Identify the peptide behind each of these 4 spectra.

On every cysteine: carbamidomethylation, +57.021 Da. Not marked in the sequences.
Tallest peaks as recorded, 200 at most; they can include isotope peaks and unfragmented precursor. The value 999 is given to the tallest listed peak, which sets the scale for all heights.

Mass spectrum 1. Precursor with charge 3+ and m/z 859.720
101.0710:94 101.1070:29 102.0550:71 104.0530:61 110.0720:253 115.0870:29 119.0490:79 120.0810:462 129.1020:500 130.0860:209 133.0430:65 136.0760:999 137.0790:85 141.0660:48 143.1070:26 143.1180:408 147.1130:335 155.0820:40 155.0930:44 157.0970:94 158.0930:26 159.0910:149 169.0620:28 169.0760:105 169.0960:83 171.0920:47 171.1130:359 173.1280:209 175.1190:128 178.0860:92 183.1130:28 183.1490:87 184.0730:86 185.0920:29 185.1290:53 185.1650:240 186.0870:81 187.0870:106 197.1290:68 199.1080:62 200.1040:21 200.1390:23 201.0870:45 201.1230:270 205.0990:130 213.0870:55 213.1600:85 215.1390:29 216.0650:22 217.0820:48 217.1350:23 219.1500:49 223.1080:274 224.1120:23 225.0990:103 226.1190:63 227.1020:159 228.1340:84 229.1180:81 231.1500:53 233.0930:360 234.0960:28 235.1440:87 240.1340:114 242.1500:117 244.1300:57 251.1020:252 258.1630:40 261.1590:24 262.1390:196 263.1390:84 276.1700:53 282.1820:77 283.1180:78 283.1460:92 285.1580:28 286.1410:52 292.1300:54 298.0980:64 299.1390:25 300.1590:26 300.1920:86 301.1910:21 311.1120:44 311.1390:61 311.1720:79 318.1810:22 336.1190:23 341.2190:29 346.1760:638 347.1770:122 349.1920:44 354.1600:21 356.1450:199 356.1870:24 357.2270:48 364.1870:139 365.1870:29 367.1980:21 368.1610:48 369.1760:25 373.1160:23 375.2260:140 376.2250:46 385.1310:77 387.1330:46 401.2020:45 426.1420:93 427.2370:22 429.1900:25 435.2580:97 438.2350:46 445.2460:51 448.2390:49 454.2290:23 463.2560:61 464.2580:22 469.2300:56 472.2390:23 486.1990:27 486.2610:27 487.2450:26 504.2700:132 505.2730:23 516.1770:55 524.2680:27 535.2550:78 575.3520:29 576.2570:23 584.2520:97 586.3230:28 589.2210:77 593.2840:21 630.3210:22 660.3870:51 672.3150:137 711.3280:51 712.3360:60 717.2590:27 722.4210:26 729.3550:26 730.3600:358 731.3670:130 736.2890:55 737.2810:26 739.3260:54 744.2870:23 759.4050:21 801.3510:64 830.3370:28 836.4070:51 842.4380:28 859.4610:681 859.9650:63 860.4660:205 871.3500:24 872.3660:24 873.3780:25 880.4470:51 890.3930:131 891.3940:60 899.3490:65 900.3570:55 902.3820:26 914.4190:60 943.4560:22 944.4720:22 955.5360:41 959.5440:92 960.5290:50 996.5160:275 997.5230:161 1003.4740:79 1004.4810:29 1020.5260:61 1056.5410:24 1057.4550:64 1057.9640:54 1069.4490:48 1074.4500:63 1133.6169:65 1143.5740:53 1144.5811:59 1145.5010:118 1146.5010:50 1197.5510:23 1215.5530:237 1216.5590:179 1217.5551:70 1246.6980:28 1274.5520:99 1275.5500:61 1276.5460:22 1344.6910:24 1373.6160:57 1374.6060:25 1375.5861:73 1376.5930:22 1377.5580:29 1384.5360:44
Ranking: {"YSLVYFGFSHCPDICPEELDK selected as M+1": "99%"}
Mods: only the fixed ones
Share of listed intensity explained: 55%
Bond coverage: 13 of 20
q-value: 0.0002
Assignments:
imm. K: 101.1070
imm. E: 102.0550
imm. H: 110.0720
imm. F: 120.0810
y1-H2O: 129.1020
y1-NH3: 130.0860
imm. C(cam): 133.0430
imm. Y: 136.0760
imm. Y iso1: 137.0790
y1: 147.1130
int. SL-CO: 173.1280
int. SL-H2O: 183.1130
int. PD-CO: 185.0920
int. LV-CO: 185.1650
int. PE-CO: 199.1080
int. SL: 201.1230
int. FG: 205.0990
int. PD: 213.0870
int. LV: 213.1600
a2: 223.1080
a2 iso1: 224.1120
int. SH: 225.0990
int. PE: 227.1020
int. DI: 229.1180
b2-H2O: 233.0930
b2-H2O iso1: 234.0960
int. VY-CO: 235.1440
y2-H2O: 244.1300
b2: 251.1020
y2: 262.1390
int. VY: 263.1390
int. SLV-H2O: 282.1820
int. YF-CO: 283.1460
int. GFS: 292.1300
int. HC: 298.0980
int. SLV: 300.1920
int. YF: 311.1390
b3-H2O: 346.1760
b3-H2O iso1: 347.1770
int. PEE: 356.1450
b3: 364.1870
b3 iso1: 365.1870
int. YFG: 368.1610
int. CPD: 373.1160
y3: 375.2260
int. LVY: 376.2250
int. SHC: 385.1310
int. CPE: 387.1330
int. GFSH: 429.1900
a4: 435.2580
b4-H2O: 445.2460
b4: 463.2560
b4 iso1: 464.2580
int. PEEL: 469.2300
int. CPDI: 486.1990
y4-H2O: 486.2610
y4-NH3: 487.2450
y4: 504.2700
y4 iso1: 505.2730
int. CPEE: 516.1770
y6: 730.3600
y6 iso1: 731.3670
y7-H2O: 872.3660
y7-NH3: 873.3780
y7: 890.3930
y7 iso1: 891.3940
y15^2+: 902.3820
y8: 1003.4740
y8 iso1: 1004.4810
y17^2+: 1057.4550
y17^2+ iso1: 1057.9640
y10-H2O: 1197.5510
y10: 1215.5530
y10 iso1: 1216.5590
y10 iso2: 1217.5551
y11: 1375.5861
y11 iso1: 1376.5930

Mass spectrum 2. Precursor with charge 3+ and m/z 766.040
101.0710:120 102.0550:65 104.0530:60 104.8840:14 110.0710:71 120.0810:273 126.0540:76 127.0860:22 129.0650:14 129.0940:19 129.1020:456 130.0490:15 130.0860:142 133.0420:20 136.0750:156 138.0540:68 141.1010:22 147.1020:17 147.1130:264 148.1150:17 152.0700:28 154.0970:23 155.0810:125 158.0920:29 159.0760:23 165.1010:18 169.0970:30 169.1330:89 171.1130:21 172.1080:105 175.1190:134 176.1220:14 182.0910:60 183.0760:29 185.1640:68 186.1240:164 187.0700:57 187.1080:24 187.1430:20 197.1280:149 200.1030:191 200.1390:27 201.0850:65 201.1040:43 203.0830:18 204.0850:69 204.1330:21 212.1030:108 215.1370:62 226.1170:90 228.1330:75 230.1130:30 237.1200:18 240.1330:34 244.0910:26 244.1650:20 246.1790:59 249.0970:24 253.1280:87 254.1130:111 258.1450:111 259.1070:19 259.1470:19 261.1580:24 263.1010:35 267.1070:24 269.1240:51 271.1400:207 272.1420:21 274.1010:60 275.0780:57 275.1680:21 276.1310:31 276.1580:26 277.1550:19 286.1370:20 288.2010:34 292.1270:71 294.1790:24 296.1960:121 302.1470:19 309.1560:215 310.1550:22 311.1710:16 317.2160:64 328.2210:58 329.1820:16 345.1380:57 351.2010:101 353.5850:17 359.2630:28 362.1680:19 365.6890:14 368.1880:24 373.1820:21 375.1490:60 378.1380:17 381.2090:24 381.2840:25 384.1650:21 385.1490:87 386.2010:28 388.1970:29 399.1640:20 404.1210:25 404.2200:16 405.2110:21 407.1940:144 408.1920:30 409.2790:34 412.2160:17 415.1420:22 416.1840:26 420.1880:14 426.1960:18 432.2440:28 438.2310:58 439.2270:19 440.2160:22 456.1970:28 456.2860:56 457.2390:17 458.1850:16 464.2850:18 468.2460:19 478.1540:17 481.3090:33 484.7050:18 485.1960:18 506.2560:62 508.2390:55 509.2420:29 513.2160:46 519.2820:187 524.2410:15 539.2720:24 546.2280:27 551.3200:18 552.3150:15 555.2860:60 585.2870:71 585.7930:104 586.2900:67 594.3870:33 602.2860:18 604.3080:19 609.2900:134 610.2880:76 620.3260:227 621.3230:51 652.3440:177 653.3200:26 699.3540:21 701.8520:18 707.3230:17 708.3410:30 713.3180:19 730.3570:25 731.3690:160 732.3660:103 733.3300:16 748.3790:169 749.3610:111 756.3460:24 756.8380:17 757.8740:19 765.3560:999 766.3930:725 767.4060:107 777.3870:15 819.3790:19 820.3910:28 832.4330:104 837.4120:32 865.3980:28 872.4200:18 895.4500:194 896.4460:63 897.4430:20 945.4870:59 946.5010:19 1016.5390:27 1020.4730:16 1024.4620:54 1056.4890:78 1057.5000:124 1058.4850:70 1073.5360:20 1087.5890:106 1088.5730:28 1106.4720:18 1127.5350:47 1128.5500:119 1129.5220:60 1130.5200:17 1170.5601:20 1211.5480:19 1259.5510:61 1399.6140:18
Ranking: {"GKPVVICNESDAEFQTSDAVK selected as M+2": "95%"}
Mods: only the fixed ones
Share of listed intensity explained: 26%
Bond coverage: 11 of 20
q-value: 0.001
Assignments:
imm. Q: 101.0710
imm. E: 102.0550
imm. F: 120.0810
y1-H2O: 129.1020
y1-NH3: 130.0860
imm. C(cam): 133.0420
y1: 147.1130
y1 iso1: 148.1150
b2-NH3: 169.0970
b2: 186.1240
y2: 246.1790
int. SDA: 274.1010
int. DAV: 286.1370
int. PVV: 296.1960
y6-NH3^2+: 302.1470
y3: 317.2160
y7-H2O^2+: 365.6890
int. TSDA: 375.1490
int. CNE: 404.1210
int. PVVI: 409.2790
y4: 432.2440
y8-H2O^2+: 439.2270
b5-NH3: 464.2850
b5: 481.3090
y5: 519.2820
y10-H2O^2+: 539.2720
b6: 594.3870
y6: 620.3260
y7-H2O: 730.3570
y7-NH3: 731.3690
y7-NH3 iso1: 732.3660
y7: 748.3790
y8: 895.4500
y8 iso1: 896.4460
y8 iso2: 897.4430

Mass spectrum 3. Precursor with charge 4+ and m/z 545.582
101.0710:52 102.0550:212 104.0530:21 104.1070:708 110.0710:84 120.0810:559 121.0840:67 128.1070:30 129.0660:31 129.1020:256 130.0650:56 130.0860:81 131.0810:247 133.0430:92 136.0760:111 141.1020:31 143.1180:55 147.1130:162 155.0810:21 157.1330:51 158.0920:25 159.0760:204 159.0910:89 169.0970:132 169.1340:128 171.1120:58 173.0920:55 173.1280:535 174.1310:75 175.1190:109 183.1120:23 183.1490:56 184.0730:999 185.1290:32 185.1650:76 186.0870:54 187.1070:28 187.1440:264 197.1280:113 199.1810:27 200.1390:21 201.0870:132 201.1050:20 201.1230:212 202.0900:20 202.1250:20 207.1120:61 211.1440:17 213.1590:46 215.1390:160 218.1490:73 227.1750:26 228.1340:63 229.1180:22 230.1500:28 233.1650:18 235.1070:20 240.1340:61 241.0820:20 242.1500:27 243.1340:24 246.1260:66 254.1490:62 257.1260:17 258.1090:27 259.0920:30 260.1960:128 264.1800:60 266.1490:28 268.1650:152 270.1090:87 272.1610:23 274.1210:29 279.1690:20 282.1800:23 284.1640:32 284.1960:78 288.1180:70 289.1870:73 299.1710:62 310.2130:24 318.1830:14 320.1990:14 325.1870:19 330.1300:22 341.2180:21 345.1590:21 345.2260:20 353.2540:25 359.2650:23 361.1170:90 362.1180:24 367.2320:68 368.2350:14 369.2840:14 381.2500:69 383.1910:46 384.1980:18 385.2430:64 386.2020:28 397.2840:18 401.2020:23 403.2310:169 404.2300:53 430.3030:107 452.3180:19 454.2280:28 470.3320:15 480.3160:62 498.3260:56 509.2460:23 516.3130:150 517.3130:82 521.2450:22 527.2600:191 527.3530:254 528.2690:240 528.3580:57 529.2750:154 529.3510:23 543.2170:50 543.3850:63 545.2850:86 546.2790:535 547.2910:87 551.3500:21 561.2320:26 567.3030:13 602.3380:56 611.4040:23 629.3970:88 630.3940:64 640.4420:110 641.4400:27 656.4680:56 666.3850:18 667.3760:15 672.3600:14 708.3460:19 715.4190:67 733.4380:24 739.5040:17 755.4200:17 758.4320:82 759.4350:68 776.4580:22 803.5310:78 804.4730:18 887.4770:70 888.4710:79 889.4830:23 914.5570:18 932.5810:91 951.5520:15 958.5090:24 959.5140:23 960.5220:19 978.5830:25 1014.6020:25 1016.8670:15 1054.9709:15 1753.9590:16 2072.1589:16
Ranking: {"TLLGIIATDAPVSSTVLPAVLK": "90%"}
Mods: none
Share of listed intensity explained: 17%
Bond coverage: 12 of 21
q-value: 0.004
Assignments:
y1-H2O: 129.1020
y1-NH3: 130.0860
y1: 147.1130
a2: 187.1440
b2-H2O: 197.1280
b2: 215.1390
y2: 260.1960
y5^2+: 264.1800
b3-H2O: 310.2130
y3: 359.2650
b4-H2O: 367.2320
b4-H2O iso1: 368.2350
b4: 385.2430
y4: 430.3030
a5: 470.3320
b5-H2O: 480.3160
b5: 498.3260
y5: 527.3530
y5 iso1: 528.3580
b6: 611.4040
y6: 640.4420
y6 iso1: 641.4400
y7: 739.5040
b10-H2O: 951.5520
y10: 1014.6020

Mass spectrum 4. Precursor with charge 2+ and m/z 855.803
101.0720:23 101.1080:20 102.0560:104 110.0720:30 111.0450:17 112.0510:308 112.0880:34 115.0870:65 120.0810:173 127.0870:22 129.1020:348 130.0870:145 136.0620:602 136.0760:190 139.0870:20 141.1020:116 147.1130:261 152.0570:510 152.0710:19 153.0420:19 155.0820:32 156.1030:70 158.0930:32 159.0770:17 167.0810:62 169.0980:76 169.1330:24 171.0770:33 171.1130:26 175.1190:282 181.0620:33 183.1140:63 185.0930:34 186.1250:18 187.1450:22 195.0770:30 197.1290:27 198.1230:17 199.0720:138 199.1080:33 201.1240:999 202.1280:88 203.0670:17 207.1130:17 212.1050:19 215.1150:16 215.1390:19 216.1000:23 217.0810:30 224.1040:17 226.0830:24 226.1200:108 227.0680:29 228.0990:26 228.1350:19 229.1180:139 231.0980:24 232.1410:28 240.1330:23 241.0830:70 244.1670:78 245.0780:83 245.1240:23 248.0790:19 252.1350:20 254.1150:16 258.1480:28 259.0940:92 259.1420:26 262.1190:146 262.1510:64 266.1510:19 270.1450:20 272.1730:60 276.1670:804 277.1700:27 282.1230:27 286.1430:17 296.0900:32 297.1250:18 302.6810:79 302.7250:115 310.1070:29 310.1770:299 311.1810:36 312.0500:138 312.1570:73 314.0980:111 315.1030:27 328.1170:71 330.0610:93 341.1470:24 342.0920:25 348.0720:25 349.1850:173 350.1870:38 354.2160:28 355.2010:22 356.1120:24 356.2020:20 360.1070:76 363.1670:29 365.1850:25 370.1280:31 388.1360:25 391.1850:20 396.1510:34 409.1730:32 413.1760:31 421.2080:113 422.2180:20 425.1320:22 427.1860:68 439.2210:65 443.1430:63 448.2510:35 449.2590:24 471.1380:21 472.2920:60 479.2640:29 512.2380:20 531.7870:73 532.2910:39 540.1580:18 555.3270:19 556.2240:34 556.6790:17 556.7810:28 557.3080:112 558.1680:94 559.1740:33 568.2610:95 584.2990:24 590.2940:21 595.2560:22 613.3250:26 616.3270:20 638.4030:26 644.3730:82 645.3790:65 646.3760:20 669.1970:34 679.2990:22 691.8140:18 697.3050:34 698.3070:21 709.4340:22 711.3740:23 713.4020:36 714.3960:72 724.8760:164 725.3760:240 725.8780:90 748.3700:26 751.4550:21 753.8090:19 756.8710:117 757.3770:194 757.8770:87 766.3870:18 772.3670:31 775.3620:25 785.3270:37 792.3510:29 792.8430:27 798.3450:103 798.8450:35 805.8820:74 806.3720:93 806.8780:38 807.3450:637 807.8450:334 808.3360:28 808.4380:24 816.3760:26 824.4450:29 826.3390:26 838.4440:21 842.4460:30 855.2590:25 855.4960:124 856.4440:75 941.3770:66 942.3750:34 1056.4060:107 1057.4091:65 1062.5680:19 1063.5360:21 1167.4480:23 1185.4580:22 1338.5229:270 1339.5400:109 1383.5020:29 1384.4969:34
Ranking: {"DIT(+79.97)DEDDEEEEYK selected as M+1": "99%"}
Mods: phosphorylation on T3
Share of listed intensity explained: 26%
Bond coverage: 10 of 12
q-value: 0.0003
Assignments:
imm. K: 101.1080
imm. E: 102.0560
y1-H2O: 129.1020
y1-NH3: 130.0870
imm. Y: 136.0760
y1: 147.1130
a2: 201.1240
a2 iso1: 202.1280
b2: 229.1180
y2: 310.1770
y2 iso1: 311.1810
b3-H3PO4: 312.1570
int. DED-H2O: 342.0920
int. DED: 360.1070
int. EEE-H2O: 370.1280
int. EEE: 388.1360
y3-H2O: 421.2080
b4-H3PO4: 427.1860
y3: 439.2210
b5-H3PO4: 556.2240
y4: 568.2610
y5-H2O: 679.2990
y5: 697.3050
y5 iso1: 698.3070
y6-H2O: 808.3360
y6: 826.3390
y7: 941.3770
y7 iso1: 942.3750
y8: 1056.4060
y8 iso1: 1057.4091
y9-H2O: 1167.4480
y9: 1185.4580
y11-H3PO4: 1383.5020
y11-H3PO4 iso1: 1384.4969

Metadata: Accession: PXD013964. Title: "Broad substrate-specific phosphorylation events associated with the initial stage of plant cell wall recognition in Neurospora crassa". Source organism: Neurospora crassa. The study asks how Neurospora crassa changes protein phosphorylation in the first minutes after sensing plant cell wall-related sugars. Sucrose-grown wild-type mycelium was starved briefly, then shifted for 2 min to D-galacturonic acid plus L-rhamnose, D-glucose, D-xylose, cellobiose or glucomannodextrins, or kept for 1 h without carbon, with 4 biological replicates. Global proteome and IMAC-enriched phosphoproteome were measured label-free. Digestion enzyme: trypsin. Source instrument: Q Exactive.